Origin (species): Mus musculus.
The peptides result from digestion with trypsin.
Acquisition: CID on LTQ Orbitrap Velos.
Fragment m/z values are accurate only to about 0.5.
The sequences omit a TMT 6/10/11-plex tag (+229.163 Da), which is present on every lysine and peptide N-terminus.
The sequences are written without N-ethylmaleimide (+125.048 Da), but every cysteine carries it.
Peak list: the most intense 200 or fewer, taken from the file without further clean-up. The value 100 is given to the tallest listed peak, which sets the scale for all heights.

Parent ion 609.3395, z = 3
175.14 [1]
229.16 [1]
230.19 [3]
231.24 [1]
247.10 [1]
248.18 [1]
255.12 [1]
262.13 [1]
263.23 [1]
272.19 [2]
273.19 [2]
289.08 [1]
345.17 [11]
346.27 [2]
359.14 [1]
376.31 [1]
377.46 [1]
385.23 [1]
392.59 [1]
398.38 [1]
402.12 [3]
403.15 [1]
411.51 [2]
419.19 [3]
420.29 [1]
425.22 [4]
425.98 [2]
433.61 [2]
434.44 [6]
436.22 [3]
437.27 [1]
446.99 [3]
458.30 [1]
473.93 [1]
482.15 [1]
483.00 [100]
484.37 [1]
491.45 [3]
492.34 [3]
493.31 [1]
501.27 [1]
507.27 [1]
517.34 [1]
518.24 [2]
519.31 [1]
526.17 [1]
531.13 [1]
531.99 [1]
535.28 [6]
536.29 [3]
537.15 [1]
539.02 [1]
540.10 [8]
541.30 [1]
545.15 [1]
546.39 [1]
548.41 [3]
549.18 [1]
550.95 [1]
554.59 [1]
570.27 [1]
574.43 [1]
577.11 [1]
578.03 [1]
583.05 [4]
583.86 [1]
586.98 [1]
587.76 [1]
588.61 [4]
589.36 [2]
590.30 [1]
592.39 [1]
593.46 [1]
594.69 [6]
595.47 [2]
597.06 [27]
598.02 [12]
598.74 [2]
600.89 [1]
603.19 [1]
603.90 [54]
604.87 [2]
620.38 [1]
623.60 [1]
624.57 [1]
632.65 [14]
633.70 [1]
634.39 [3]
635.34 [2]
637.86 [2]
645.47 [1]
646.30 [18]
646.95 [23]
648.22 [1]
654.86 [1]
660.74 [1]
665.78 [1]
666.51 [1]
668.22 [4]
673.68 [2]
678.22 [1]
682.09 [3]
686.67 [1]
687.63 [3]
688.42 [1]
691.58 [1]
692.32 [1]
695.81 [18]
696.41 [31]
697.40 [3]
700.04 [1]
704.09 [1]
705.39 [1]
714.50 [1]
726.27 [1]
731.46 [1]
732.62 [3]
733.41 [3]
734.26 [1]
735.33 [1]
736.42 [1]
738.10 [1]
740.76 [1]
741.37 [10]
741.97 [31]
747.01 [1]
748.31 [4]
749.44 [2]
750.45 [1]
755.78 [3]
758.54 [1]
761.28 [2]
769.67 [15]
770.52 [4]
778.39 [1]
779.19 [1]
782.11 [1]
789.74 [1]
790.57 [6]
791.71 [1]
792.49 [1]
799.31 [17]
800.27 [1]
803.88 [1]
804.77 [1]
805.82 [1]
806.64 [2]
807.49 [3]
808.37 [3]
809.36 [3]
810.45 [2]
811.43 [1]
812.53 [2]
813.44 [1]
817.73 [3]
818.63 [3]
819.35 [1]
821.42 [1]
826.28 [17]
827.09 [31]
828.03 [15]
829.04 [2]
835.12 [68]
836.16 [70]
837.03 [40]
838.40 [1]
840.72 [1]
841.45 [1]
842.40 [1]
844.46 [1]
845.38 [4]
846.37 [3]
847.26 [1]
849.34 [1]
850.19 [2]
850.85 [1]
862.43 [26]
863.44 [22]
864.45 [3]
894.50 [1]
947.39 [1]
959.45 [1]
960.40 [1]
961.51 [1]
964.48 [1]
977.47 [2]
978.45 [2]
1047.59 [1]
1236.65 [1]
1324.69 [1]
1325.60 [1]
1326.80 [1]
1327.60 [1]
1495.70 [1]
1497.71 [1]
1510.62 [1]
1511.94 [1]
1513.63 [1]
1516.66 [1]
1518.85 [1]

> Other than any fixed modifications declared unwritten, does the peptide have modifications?
Modifications to report: none.

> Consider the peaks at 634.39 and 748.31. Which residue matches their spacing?
The spacing of 113.92 matches asparagine (N), whose residue mass is 114.04.

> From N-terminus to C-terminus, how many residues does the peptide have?
The peptide is 11 residues long.

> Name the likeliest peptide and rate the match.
{"DFKDNNVVFNR": 0.99}

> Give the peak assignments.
[(272.19, "y2-NH3"), (345.17, "b1"), (419.19, "y3-NH3"), (420.29, "y3-NH3 isotope"), (425.22, "b3++"), (436.22, "y3"), (483.00, "b4++"), (535.28, "y4"), (597.06, "b6++"), (634.39, "y5"), (646.30, "b7++"), (695.81, "b8++"), (741.37, "y10++"), (748.31, "y6"), (749.44, "y6 isotope"), (769.67, "b9++"), (826.28, "b10++"), (862.43, "y7")]

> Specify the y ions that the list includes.
y3, y4, y5, y6, y7 and y10.

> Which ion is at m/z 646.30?
The m/z 646.30 peak is b7++, meaning the first 7 residues (DFKDNNV), charge 2+.